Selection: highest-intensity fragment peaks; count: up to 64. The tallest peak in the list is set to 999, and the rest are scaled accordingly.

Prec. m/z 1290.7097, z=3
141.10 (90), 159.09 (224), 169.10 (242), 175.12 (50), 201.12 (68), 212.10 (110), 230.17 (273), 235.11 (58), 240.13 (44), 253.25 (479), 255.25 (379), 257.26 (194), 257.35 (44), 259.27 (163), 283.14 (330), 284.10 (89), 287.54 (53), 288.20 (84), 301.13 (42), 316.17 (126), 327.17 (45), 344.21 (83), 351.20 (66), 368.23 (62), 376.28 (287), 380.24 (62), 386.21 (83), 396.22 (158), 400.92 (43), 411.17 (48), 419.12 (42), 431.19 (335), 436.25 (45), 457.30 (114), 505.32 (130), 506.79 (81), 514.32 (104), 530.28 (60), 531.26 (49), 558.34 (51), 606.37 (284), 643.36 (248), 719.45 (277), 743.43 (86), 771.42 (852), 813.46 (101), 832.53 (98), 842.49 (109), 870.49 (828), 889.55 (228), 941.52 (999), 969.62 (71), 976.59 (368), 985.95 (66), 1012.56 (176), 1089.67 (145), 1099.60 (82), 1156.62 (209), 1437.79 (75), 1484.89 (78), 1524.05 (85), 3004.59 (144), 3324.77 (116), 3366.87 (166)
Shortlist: {"(+229.16)-GGLGEQVAASGISVWNPAFDVTPANLISGIITEK(+229.16)": "very strong, 99%"}
Calculated monoisotopic mass: 3869.0980 Da | Error: +2.4 ppm | Protein match: Methylthioribose-1-phosphate isomerase (KIW84_013725, A0A9D5BKZ2) | Position in protein: 316-349
Fragment ions:
int(PA-CO)	141.10
imm. W	159.09
int(PA)	169.10
int(IS)	201.12
int(NP)	212.10
cleaved tag	230.17
int(NPA)	283.14
int(WN)	301.13
int(PAF)	316.17
b2	344.21
y1	376.28
int(PANL)	396.22
int(PAFD)	431.19
b3	457.30
y2	505.32
b4	514.32
y3	606.37
b5	643.36
y4	719.45
a6	743.43
b6	771.42
y5	832.53
a7	842.49
b7	870.49
y6	889.55
b8	941.52
y7	976.59
b9	1012.56
y8	1089.67
b10	1099.60
b11	1156.62
b14-H2O	1437.79
y12	1484.89

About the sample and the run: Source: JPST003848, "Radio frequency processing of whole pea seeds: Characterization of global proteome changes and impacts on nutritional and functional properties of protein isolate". Taxonomy: Lathyrus oleraceus subsp. oleraceus. Sample conditions: material: seed protein isolate. Proteins were proteolysed with trypsin. Note that the instrument was Q Exactive.